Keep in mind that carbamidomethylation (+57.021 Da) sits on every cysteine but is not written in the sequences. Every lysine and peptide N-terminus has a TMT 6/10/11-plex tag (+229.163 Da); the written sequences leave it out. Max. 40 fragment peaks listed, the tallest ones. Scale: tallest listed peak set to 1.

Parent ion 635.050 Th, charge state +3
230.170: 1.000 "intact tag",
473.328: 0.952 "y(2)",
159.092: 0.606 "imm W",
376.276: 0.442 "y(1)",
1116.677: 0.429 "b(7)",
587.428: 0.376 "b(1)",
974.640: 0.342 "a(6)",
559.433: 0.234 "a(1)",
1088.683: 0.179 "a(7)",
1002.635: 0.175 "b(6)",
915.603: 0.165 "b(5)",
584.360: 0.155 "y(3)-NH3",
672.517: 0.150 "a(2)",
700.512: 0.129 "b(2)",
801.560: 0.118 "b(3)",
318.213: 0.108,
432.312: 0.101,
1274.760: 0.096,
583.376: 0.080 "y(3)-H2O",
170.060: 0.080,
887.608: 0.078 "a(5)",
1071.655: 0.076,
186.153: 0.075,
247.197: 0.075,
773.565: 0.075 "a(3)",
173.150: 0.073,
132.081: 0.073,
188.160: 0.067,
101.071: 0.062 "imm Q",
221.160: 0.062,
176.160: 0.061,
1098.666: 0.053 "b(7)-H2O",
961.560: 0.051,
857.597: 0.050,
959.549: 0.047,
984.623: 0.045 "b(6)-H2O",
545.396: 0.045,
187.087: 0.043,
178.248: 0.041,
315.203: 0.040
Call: KLTGGSNWQPK, probability 99%
Monoisotopic mass: 1902.1296 Da | Intensity explained: 82% | Bonds covered: 8 of 10 | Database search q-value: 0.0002 | Order taken from the database: W8-Q9

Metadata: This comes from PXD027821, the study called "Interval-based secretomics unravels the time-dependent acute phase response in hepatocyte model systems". Organism(s): Homo sapiens. Conditions of this sample: material: secretome (cell culture supernatant). The digesting enzyme was trypsin. The measurements were made on Q Exactive.